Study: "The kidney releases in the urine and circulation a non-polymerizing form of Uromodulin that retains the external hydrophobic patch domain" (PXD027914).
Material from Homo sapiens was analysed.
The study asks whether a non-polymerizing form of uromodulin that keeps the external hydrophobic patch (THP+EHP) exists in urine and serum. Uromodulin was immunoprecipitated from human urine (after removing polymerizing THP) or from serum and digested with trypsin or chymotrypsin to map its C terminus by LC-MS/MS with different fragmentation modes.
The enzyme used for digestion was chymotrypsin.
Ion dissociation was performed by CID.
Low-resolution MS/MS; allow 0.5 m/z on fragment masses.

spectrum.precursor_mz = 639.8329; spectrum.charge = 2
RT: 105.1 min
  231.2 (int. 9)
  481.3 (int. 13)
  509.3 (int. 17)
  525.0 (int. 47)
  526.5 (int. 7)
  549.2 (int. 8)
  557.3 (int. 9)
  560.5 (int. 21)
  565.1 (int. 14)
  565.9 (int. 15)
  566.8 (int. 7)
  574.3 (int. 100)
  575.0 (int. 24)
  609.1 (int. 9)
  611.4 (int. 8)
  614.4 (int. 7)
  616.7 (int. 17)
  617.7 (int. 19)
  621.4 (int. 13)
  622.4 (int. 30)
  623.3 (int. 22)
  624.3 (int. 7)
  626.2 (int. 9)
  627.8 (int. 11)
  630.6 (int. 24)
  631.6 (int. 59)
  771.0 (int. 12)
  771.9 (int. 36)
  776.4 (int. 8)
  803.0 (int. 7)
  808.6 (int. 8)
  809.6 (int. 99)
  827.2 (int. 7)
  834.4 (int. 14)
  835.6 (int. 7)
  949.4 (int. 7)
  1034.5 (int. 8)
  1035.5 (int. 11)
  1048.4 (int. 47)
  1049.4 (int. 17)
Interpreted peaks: 231.2 (y2 +VL), 1035.5 (y9), 574.3 (b5), 834.4 (b7 +FL), 949.4 (b8 +D), 1048.4 (b9 +V), 525.0 (b9^2), 509.3 (y9-18^2), 630.6 (precursor-18^2), 1049.4 (b9 M+1)
Peptide call: NEDSKFLDVVL
Posterior probability: 0.98
Elemental formula: C57H91N13O20; Theoretical neutral mass: 1277.6503 Da; Error: +0.7 ppm; Backbone bonds with an ion: 5 of 10; Measured neutral mass: 1277.651 Da; Peptide ends: one end was not made by the enzyme